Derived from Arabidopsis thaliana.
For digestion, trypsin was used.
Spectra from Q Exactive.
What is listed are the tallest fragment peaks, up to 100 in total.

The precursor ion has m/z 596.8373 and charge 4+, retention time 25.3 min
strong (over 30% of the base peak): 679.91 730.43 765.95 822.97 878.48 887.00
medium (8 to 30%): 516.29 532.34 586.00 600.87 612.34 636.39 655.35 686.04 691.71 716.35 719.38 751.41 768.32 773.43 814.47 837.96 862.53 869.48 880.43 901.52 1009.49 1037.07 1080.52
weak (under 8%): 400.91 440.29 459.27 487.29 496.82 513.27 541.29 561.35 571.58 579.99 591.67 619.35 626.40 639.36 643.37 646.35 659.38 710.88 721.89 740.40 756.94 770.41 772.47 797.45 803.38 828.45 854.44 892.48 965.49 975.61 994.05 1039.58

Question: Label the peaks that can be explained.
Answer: 626.40 [y(6)], 440.29 [y(8)++], 496.82 [y(9)++], 532.34 [y(10)++], 600.87 [y(11)++], 400.91 [y(11)+++], 636.39 [y(12)++], 679.91 [y(13)++], 730.43 [y(14)++], 487.29 [y(14)+++], 765.95 [y(15)++], 822.97 [y(16)++], 887.00 [y(17)++], 591.67 [y(17)+++], 1037.07 [y(21)++], 691.71 [y(21)+++], 571.58 [y(23)++++], 513.27 [b(6)], 612.34 [b(7)], 740.40 [b(8)], 854.44 [b(9)], 862.53 [y(8)-NH3], 975.61 [y(9)-NH3], 756.94 [y(15)-H2O++], 814.47 [y(16)-NH3++], 878.48 [y(17)-NH3++], 1009.49 [b(11)-NH3]

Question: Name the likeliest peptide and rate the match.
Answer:
1. TPISGGVQNATSAHALPRPALAVR (99%)